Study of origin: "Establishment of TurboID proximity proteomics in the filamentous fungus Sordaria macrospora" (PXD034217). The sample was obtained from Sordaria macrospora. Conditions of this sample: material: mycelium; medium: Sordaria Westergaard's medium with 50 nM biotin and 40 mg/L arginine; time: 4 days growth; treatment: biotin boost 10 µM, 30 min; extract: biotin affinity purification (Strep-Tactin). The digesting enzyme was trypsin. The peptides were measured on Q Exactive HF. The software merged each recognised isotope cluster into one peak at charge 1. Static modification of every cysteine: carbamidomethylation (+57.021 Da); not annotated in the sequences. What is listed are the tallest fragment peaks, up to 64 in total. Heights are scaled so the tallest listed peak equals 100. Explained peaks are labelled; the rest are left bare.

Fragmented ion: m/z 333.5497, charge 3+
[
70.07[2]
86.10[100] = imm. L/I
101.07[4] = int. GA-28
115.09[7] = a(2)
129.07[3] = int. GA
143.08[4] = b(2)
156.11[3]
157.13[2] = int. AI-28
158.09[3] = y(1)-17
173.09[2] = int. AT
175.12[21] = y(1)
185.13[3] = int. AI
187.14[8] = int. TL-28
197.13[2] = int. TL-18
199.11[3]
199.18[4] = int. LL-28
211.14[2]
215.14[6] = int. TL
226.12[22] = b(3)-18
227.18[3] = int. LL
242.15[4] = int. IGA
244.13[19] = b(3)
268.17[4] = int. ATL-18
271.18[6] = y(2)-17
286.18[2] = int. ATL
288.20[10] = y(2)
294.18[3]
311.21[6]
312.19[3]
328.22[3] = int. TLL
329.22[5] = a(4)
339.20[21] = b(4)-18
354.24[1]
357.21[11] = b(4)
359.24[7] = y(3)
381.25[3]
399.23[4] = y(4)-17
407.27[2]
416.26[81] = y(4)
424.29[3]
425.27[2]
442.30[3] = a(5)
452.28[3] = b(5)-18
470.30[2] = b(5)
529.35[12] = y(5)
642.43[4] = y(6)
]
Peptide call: AATLLIGAIR
Assignment confidence: 0.99
Modifications: none
Theoretical neutral mass: 997.6284 Da
Error: -1.1 ppm
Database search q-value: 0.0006
Protein's organism: Sordaria macrospora
Measured neutral mass: 997.627 Da